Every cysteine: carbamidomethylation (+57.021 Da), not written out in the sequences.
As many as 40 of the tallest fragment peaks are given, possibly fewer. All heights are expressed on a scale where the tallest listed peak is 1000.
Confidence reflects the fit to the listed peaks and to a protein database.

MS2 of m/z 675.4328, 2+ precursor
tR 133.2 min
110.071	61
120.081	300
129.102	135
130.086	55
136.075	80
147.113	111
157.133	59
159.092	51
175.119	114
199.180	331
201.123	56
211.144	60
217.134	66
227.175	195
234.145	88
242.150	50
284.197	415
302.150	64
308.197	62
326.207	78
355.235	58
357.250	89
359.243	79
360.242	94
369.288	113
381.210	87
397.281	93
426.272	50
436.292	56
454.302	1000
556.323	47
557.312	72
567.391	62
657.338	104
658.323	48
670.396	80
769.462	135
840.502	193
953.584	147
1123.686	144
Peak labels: 147.11: y1 +K, 357.25: y3 +PI, 454.30: y4 +P, 567.39: y5 +L, 769.46: y7 +AM, 840.50: y8 +A, 953.58: y9 +L, 1123.69: y11 +GL, 227.18: b2 +IL, 284.20: b3 +G, 397.28: b4 +L, 129.10: y1-H2O, 130.09: y1-NH3, 436.29: y4-H2O, 199.18: a2, 369.29: a4, 211.14: internal LP, 308.20: internal LPP, 355.24: internal GLLA
Peptide candidates:
#1 ILGLLAAMLPPIK | 0.99
PTMs: none | Molecular formula: C65H116N14O14S | Monoisotopic mass: 1348.8516 Da | Error: -0.4 ppm

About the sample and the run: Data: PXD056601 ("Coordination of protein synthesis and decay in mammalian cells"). The sample under study is from Mus musculus. FASP digestion (TCEP reduction, iodoacetamide alkylation, trypsin/LysC), C18 StageTip desalting; nanoLC on 50 cm C18 column, 150 min gradient, Orbitrap Exploris 480, data-dependent HCD acquisition, label-free quantification. Digested with trypsin. Instrument = Orbitrap Exploris 480; fragmentation = HCD.